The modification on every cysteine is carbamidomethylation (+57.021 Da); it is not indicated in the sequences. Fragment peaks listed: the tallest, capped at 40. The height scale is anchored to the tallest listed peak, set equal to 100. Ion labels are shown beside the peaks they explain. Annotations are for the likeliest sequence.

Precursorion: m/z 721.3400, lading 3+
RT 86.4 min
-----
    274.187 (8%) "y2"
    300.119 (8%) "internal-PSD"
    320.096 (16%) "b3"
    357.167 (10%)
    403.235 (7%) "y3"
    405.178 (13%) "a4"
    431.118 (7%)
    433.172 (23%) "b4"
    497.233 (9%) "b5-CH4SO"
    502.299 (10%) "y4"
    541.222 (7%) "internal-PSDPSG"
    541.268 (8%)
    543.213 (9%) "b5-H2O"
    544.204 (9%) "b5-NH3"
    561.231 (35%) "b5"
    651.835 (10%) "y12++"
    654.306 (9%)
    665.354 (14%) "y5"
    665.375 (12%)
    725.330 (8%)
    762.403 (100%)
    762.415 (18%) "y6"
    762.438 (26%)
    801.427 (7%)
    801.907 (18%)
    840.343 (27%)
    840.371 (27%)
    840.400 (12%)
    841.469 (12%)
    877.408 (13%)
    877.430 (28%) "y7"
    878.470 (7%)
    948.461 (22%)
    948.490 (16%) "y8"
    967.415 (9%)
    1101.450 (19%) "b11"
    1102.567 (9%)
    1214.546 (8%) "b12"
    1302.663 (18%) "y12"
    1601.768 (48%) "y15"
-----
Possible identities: {"GM[+15.9949]DLQPSDPSGLADPYVEVR": "99%"}
Modifications: oxidation on M2; Chemical formula: C92H144N24O34S; Theoretical neutral mass: 2160.9997 Da; Share of listed intensity explained: 49%; Bond coverage: 12 of 19; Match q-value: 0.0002; Protein match: Myoferlin (D915_000973, A0A4E0RXP6); Position in protein: 1063-1082; Precursor neutral mass: 2160.998 Da; Order not shown by the fragments: G1-D3, P6-D8, P9-G11, V19-R20

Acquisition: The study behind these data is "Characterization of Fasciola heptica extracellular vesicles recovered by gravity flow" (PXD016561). Sample species: Fasciola hepatica. The sample: material: extracellular vesicles from excretory-secretory products; time: adult stage, 5 h culture; extract: gravity flow dialysis isolation. Proteolysis: trypsin.